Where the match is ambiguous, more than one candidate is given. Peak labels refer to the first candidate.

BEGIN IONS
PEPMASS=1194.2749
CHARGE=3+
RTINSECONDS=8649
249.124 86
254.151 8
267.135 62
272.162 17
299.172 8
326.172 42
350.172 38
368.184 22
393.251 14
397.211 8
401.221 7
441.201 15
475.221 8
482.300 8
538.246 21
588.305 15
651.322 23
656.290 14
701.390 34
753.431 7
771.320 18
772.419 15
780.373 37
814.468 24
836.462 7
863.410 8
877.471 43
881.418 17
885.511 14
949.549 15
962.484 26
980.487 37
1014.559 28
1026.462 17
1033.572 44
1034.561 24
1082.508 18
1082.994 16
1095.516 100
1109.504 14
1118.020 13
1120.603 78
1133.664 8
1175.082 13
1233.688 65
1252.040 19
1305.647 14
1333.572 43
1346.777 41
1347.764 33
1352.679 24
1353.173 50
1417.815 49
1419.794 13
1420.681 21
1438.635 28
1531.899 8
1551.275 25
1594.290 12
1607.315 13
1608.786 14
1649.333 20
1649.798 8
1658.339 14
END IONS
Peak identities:
y2 +FT: 267.14
y3 +T: 368.18
y8: 877.47
y9 +R: 1033.57
y10 +S: 1120.60
y11 +L: 1233.69
y12 +L: 1346.78
y13 +A: 1417.82
b4: 538.25
b5 +L: 651.32
b5++: 326.17
b6 +E: 780.37
b7 +T: 881.42
b8 +V: 980.49
b9 +D: 1095.52
b11 +PL: 1305.65
b12 +D: 1420.68
b19++: 1082.51
b20++ +A: 1118.02
b24++: 1352.68
b29++: 1607.32
y2-H2O: 249.12
y3-H2O: 350.17
y15-NH3++: 814.47
b7-H2O: 863.41
b8-H2O: 962.48
b20-NH3++: 1109.50
b30-NH3++: 1649.33
int. GIT-H2O: 254.15
int. GIT: 272.16
int. ANL: 299.17
int. PELG: 397.21
int. DPLD: 441.20
int. PLDSQD: 656.29
b24++ M+1: 1353.17
Peptide candidates:
1) VWDHLETVDPLDSQDDANLALLSRPELGITFT: very high
Precursor mass error: +8.3 ppm; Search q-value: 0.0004; From protein: glycogenin glucosyltransferase (NEMVEDRAFT_v1g129041, A7SRP6); Protein positions: 59-90; Precursor neutral mass: 3579.803 Da; Order not shown by the fragments: V1-H4, P10-L11, S13-L19, P25-I29, F31-T32

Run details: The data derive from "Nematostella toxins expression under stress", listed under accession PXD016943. The biological source of the sample is Nematostella vectensis. Sample details: material: whole polyps (3 females pooled); strain: North Carolina population; treatment: control (20 °C, normal conditions). The protein sample was treated with trypsin for digestion. How were the spectra acquired? On Q Exactive, using HCD.